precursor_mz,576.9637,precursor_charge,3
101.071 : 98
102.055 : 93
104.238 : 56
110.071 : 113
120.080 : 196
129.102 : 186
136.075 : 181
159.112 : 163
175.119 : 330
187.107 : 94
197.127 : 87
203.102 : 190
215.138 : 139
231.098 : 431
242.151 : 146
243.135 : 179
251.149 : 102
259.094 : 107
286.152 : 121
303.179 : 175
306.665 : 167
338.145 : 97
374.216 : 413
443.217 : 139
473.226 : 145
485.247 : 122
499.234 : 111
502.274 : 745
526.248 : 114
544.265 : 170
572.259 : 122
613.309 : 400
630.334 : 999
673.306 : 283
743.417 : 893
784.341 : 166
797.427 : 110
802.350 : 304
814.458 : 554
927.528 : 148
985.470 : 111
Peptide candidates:
  TELEAEELALQQAQR (secure)
Elemental formula: C72H121N21O28 | Mass error: +0.2 ppm | Bonds covered: 12 of 14 | From protein: GCN1, putative (TGME49_231480, S8GK91) | Location: 1246-1260 | Stretches of unproven order: T1-E2, L3-E4
Matched peaks: 101.071 -> imm(Q), 102.055 -> imm(E), 175.119 -> y1, 203.102 -> a2, 215.138 -> int(EL-CO), 231.098 -> b2, 242.151 -> int(LQ), 243.135 -> int(EL), 259.094 -> int(EE), 286.152 -> y2-NH3, 303.179 -> y2, 374.216 -> y3, 443.217 -> int(ELEA), 473.226 -> b4, 485.247 -> y4-NH3, 502.274 -> y4, 526.248 -> b5-H2O, 544.265 -> b5, 613.309 -> y5-NH3, 630.334 -> y5, 673.306 -> b6, 743.417 -> y6, 784.341 -> b7-H2O, 797.427 -> y7-NH3, 802.350 -> b7, 814.458 -> y7

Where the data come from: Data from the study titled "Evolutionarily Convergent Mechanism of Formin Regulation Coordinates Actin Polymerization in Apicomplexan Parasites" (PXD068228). Source species: Toxoplasma gondii ME49. Sample conditions: strain: ME49; extract: in-gel tryptic digest. Digestion: trypsin. Measurements were performed with Orbitrap Eclipse as the instrument.